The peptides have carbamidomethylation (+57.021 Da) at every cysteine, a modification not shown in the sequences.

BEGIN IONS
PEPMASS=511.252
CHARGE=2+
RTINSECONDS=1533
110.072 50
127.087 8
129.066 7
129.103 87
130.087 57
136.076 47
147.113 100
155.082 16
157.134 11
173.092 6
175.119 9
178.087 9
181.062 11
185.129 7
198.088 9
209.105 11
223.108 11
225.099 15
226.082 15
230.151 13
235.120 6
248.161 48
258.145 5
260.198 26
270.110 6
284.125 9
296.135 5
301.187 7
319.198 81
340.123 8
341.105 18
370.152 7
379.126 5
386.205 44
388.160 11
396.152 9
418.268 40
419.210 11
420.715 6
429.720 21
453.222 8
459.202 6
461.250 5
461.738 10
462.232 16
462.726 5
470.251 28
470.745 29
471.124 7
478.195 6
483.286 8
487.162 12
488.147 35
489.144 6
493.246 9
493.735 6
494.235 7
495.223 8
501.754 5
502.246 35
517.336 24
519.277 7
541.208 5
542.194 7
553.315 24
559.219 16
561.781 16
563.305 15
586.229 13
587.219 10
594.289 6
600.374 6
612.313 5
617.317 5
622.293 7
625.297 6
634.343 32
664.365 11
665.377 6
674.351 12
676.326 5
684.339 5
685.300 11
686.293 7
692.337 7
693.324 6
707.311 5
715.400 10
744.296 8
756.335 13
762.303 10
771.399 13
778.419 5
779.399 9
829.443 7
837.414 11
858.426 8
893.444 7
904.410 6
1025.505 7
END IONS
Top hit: YSHASSELK (confidence 99%)
Modified residues: none
Elemental formula: C44H68N12O16
Calculated monoisotopic mass: 1020.4876 Da
Intensity explained: 40%
Backbone bonds with an ion: 6 of 8
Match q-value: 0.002
Protein: S-formylglutathione hydrolase (A0A8R2AJN6)
Residues: 20-28
Species: Bombyx mori
Measured neutral mass: 1020.489 Da
Marked peaks:
110.072	Imm-H
129.103	y1-H2O+
130.087	y1-NH3+
136.076	Imm-Y
147.113	y1+
223.108	a2+
260.198	y2+
296.135	internal-SHA
370.152	b3-H2O+
386.205	y7++
388.160	b3+
420.715	y8-H2O++
429.720	y8++
459.202	b4+
502.246	p-H2O++
563.305	y5+
617.317	y6-NH3+
634.343	y6+
744.296	b7-H2O+
762.303	b7+
771.399	y7+
858.426	y8+

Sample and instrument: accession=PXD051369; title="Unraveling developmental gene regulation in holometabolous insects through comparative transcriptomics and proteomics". Sampled organism(s): Bombyx mori. Recorded for this sample: material: whole animal; time: pupa, day 3 post-pupation; stage: pupa. enzyme=trypsin. MS/MS on Orbitrap Exploris 480, fragmentation by HCD.